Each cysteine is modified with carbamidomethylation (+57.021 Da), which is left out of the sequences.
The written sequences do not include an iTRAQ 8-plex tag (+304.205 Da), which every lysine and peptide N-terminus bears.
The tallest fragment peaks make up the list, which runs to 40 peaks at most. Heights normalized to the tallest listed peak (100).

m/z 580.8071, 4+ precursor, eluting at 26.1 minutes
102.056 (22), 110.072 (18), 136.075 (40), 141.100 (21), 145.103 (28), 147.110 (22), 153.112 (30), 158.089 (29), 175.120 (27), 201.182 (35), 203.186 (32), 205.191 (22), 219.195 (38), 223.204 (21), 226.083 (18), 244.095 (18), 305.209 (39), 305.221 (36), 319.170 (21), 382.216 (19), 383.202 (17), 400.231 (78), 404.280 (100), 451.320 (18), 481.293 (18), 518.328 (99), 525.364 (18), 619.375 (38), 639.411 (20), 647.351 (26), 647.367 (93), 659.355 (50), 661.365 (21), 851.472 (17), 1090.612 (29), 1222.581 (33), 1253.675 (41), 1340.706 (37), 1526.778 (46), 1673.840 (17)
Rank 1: VNEFGESYEEKPQR - 0.99
Mods: only the fixed ones; Calculated mass: 2319.1956 Da; Precursor mass error: +1.6 ppm; Matched intensity: 56%; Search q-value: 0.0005; Neutral mass: 2319.199 Da
Identified fragments: 175.120 -> y1 +R, 400.231 -> y3 +PQ, 481.293 -> y5^2 +EK, 1090.612 -> y6 +E, 1253.675 -> y7 +Y, 1340.706 -> y8 +S, 1526.778 -> y10 +GE, 1673.840 -> y11 +F, 404.280 -> b1 +V, 518.328 -> b2 +N, 647.367 -> b3 +E, 851.472 -> b5 +FG, 383.202 -> y3-17, 619.375 -> a3, 226.083 -> NE-18 internal, 244.095 -> NE internal, 102.056 -> imm. E, 136.075 -> imm. Y

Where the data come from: The sample was prepared from Felis catus. Cats were orally infected with Toxoplasma gondii PRU cysts or given PBS, and six organs were harvested on day 7 post-infection. iTRAQ 8-plex proteomics compared infected and control cats in each organ. Recorded for this sample: time: 7 days post-infection. The proteins had been digested by trypsin. Note that the instrument was TripleTOF 5600.